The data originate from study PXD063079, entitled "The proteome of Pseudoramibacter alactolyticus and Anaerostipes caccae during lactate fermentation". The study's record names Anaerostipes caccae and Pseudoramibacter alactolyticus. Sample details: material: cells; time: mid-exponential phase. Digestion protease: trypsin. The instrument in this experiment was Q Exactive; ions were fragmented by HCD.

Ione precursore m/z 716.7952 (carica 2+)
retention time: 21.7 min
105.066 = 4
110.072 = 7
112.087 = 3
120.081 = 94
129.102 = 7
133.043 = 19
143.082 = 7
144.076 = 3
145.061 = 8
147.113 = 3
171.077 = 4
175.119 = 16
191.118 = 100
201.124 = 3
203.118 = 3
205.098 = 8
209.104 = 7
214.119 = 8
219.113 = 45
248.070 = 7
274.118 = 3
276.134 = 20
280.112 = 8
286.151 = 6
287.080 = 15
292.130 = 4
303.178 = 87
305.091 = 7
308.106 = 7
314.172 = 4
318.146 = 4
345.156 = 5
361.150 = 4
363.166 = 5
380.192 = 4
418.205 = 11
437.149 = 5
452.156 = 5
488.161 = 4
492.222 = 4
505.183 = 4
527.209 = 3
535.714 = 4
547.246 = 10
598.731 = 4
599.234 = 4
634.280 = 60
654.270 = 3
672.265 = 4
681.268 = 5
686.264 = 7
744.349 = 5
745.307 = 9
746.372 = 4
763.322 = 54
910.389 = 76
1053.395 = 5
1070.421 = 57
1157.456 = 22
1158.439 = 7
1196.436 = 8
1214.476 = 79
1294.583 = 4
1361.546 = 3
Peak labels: imm R-NH3 = 112.087 | imm F = 120.081 | imm C(cam) = 133.043 | int. GS = 145.061 | y1 = 175.119 | a2 = 191.118 | int. FG = 205.098 | b2 = 219.113 | int. SC(+57.02) = 248.070 | int. FGS-H2O = 274.118 | b3 = 276.134 | int. C(+57.02)F-CO = 280.112 | y2-NH3 = 286.151 | int. GSC(+57.02)-H2O = 287.080 | int. FGS = 292.130 | y2 = 303.178 | int. GSC(+57.02) = 305.091 | int. C(+57.02)F = 308.106 | b4-H2O = 345.156 | b4 = 363.166 | y3 = 418.205 | int. C(+57.02)FE = 437.149 | int. FGSC(+57.02) = 452.156 | b5-H2O = 505.183 | y8 2+ = 535.714 | y4 = 547.246 | y10-H2O 2+ = 598.731 | y10-NH3 2+ = 599.234 | y5 = 634.280 | y11-H2O 2+ = 672.265 | y6-H2O = 745.307 | y6 = 763.322 | y7 = 910.389 | y8-NH3 = 1053.395 | y8 = 1070.421 | y9 = 1157.456 | y10 = 1214.476 | y11 = 1361.546
Top candidate: AFGSC(+57.02)FESEDQR
Confidence: very strong
Chemical formula: C59H85N17O23S
Calculated monoisotopic mass: 1431.5725 Da
Mass error: +2.3 ppm
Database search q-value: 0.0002
Source protein: short-chain-enoyl-CoA hydratase (crt, B0M9N3)
Organism: Anaerostipes caccae
Measured neutral mass: 1431.576 Da
Stretches of unproven order: none